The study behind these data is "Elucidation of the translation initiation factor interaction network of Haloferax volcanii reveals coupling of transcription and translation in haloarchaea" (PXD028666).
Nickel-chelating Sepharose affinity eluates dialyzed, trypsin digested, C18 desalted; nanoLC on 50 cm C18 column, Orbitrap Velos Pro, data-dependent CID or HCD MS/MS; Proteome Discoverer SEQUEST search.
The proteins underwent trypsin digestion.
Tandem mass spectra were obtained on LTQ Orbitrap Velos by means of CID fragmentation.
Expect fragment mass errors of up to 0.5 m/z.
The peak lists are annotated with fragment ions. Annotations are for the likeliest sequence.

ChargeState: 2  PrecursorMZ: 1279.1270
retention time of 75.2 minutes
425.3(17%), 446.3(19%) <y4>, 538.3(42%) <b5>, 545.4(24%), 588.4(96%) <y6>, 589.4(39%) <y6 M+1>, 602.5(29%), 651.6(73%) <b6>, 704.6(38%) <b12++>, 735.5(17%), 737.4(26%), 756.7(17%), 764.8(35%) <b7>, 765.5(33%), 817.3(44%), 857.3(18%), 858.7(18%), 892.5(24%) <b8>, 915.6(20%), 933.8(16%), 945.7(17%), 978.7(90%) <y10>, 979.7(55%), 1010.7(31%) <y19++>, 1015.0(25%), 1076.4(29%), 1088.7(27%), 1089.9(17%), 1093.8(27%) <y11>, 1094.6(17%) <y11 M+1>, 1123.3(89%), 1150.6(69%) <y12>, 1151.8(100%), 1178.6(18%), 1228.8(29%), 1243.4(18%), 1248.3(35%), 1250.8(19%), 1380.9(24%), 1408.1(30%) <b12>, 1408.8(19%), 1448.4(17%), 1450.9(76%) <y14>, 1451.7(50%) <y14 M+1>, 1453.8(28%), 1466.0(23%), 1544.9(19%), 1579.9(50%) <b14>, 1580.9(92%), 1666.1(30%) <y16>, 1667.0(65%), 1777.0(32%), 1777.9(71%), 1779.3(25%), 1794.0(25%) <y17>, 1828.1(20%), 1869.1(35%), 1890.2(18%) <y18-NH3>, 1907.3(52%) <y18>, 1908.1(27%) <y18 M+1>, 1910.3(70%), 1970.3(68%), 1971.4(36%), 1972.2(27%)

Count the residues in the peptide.
The peptide is 24 residues long.

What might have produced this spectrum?
1) ALESHLLQSQYHGDAGFDAAVTAR (secure, 99%)

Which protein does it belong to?
DUF8103 domain-containing protein (JK351_12105, A0A8T5CES9), residues 40 to 63 (not unique: other genes encoding it, 1).

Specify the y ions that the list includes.
y4, y6, y10, y11, y12, y14, y16, y17, y18 and y19.